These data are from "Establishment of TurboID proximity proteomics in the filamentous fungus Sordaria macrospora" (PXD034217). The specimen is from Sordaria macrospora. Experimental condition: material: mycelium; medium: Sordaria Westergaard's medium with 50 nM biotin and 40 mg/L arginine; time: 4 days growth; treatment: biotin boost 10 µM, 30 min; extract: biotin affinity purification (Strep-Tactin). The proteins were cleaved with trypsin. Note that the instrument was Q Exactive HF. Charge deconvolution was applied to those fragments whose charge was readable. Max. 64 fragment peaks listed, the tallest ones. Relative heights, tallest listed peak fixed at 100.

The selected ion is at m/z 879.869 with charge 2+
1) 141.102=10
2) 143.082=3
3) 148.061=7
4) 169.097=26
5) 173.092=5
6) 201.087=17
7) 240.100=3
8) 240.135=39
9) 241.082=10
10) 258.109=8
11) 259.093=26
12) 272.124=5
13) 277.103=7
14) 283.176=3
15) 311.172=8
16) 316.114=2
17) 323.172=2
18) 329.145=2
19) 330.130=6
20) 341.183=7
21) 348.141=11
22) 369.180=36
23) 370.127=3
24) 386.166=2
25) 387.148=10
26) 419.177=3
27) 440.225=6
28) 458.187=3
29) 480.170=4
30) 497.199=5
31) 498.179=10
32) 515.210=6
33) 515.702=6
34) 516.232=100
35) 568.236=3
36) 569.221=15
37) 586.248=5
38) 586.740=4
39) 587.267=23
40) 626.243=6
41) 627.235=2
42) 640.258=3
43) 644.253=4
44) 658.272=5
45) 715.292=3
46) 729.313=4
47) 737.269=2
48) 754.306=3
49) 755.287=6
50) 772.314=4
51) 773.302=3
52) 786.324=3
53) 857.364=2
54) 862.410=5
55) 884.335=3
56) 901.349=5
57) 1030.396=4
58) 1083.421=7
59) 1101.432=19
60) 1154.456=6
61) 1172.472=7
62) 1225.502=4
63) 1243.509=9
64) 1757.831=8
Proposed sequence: QEEQAGEEEAAAPAAEE
How sure: firm, 99%
Alternative assignments: n/a
Modified residues: none
Calculated monoisotopic mass: 1757.7228 Da
Matched intensity: 87%
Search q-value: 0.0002
Species: Sordaria macrospora
Order taken from the database: Q1-E2, G6-E7
Marked peaks: internal AP-CO at 141.10, internal AA at 143.08, y1 at 148.06, internal AP at 169.10, internal EA-CO at 173.09, internal EA at 201.09, b2-H2O at 240.10, internal AAP at 240.14, b2-NH3 at 241.08, b2 at 258.11, y2-H2O at 259.09, internal EAA at 272.12, y2 at 277.10, internal AAAP at 311.17, internal GEE at 316.11, internal EQA at 329.15, y3-H2O at 330.13, y3 at 348.14, internal PAAE at 369.18, b3-NH3 at 370.13, internal EQAG at 386.17, b3 at 387.15, y4 at 419.18, internal EEQA at 458.19, b4-H2O at 497.20, b4-NH3 at 498.18, b4 at 515.21, y5 at 516.23, b5-H2O at 568.24, b5-NH3 at 569.22, b5 at 586.25, y6 at 587.27, b6-NH3 at 626.24, b7-H2O at 754.31, b7-NH3 at 755.29, b7 at 772.31, b8-NH3 at 884.34, b8 at 901.35, b9 at 1030.40, b10-H2O at 1083.42, b10 at 1101.43, b11-H2O at 1154.46, b11 at 1172.47, b12-H2O at 1225.50, b12 at 1243.51